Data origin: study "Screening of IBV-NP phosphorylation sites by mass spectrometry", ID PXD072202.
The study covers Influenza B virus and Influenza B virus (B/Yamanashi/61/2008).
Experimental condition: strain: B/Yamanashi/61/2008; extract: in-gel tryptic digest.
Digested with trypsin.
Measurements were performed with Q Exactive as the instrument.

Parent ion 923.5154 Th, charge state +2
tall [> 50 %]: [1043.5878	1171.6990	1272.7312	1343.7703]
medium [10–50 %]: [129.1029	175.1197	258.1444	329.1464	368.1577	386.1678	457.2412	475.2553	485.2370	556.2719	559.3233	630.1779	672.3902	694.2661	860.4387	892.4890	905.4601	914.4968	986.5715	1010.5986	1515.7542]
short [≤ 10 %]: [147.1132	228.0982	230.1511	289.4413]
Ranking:
1. SGTTGVATKGGGTLVAEAIR (strong, 90%)
Modifications: none | Chemical formula: C77H136N24O28 | Calculated mass: 1844.9956 Da | Error: +11.2 ppm | Cleavages seen: 6 of 19 | Protein: Nucleoprotein (NP, Q9WD60) | Location: 237-256 | Species: Influenza B | Measured neutral mass: 1845.016 Da | Order not shown by the fragments: S1-V6, T8-K9, G11-V15, A16-I19
Fragment annotation: 1043.5878 (y11+), 1272.7312 (y13+), 1343.7703 (y14+), 485.2370 (b6-H2O+), 914.4968 (precursor-H2O++), 386.1678 (b5-H2O+), 986.5715 (y10+), 672.3902 (y14++), 175.1197 (y1+), 556.2719 (b7-H2O+), 258.1444 (internal TGV), 559.3233 (y5+), 329.1464 (b4-H2O+), 230.1511 (internal TK), 228.0982 (b3-H2O+)